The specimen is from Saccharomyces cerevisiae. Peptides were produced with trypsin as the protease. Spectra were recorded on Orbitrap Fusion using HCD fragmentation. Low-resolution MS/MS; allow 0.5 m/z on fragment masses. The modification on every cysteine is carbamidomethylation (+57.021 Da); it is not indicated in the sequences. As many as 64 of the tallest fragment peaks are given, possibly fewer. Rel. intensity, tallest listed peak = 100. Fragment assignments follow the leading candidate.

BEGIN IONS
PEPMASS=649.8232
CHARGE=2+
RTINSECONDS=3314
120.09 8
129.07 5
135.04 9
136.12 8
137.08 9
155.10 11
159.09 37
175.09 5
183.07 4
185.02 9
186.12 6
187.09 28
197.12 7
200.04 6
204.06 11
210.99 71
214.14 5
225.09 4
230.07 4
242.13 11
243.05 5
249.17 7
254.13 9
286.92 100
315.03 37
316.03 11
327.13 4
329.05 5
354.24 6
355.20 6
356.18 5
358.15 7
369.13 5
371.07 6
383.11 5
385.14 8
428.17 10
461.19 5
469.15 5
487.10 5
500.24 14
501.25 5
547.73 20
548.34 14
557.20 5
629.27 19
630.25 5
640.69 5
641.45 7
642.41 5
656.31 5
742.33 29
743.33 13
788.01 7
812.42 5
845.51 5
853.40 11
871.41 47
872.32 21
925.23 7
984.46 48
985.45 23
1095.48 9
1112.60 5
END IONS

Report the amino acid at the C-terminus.
Residue: lysine (K).

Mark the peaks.
137.08 is y1-H2O | 155.10 is y1 | 159.09 is a2 | 187.09 is b2 | 254.13 is y2 | 286.92 is a3 | 315.03 is b3 | 385.14 is y3 | 428.17 is b4 | 500.24 is y4 | 501.25 is y4 iso1 | 547.73 is y9-H2O++ | 557.20 is b5 | 629.27 is y5 | 630.25 is y5 iso1 | 742.33 is y6 | 743.33 is y6 iso1 | 853.40 is y7-H2O | 871.41 is y7 | 872.32 is y7 iso1 | 984.46 is y8 | 985.45 is y8 iso1 | 1095.48 is y9-NH3 | 1112.60 is y9

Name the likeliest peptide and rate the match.
#1 DAQLELEDMVK[Label:13C(6)15N(2)] | 0.99